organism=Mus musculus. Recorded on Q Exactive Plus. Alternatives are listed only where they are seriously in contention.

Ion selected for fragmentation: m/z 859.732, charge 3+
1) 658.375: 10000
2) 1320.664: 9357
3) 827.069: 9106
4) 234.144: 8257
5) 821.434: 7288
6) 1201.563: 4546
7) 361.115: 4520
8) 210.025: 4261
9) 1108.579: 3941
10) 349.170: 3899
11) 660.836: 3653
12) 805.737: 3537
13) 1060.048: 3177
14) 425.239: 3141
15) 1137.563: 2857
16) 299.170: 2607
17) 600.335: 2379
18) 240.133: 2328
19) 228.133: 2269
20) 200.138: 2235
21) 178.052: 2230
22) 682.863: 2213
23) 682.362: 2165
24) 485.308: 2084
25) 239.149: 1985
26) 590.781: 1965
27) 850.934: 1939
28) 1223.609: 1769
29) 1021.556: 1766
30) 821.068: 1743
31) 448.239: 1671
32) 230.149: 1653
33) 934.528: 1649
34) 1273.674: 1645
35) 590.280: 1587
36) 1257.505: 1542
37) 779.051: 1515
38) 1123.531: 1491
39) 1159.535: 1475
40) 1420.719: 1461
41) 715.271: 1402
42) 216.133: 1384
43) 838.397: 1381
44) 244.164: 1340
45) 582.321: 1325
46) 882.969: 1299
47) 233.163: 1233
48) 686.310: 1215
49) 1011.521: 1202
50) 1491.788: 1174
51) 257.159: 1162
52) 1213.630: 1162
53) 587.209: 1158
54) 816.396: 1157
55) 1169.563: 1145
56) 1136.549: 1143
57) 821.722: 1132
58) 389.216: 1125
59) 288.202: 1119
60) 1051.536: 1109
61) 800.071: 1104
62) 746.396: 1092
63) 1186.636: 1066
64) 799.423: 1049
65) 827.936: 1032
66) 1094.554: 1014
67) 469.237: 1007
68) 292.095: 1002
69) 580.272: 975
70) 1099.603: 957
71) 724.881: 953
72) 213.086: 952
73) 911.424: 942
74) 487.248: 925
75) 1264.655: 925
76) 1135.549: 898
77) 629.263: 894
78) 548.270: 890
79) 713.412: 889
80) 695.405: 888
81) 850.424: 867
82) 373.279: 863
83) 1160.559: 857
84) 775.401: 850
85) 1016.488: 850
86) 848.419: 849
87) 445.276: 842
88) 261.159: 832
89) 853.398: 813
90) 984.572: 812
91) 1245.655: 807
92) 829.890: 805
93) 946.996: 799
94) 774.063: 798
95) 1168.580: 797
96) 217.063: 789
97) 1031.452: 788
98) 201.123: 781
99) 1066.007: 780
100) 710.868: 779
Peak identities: y2 = 234.144, y3 = 349.170, y4 = 448.239, y6 = 658.375, y7 = 821.434, y8 = 934.528, y9 = 1021.556, y10 = 1108.579, y11 = 1223.609, y12 = 1320.664, y12++ = 660.836, y13++ = 724.881, y14++ = 775.401, y16++ = 882.969, y17++ = 946.996, y18++ = 1011.521, y19++ = 1060.048, b3 = 292.095, b11 = 1257.505, b11++ = 629.263, y2-H2O = 216.133, y19-NH3++ = 1051.536, y20-H3PO4++ = 1094.554, b4-H3PO4 = 361.115, b6-H3PO4 = 587.209, b7-H3PO4 = 715.271, b10-H3PO4 = 1031.452, b11-H3PO4 = 1159.535, b11-H3PO4++ = 580.272, b13-H3PO4++ = 686.310, b16-H3PO4++ = 829.890, b17-H3PO4++ = 911.424, b19-H3PO4++ = 1016.488, b20-H3PO4++ = 1066.007, b21-H3PO4++ = 1123.531, p-H3PO4+++ = 827.069, p-CH4SO+++ = 838.397, internal-SI = 201.123, internal-PD = 213.086, internal-KT = 230.149, internal-PLVD = 425.239, internal-SKTK = 445.276
Rank 1: SGM(ox)S(ph)PEQSKTKPDSSIYPLVDSK
Confidence: 95%
Elemental formula: C106H174N27O43PS | Share of listed intensity explained: 54% | Bond coverage: 17 of 22 | Organism: Mus musculus | Measured neutral mass: 2576.174 Da | Stretches of unproven order: S1-M3, S8-K9, P18-L19, S22-K23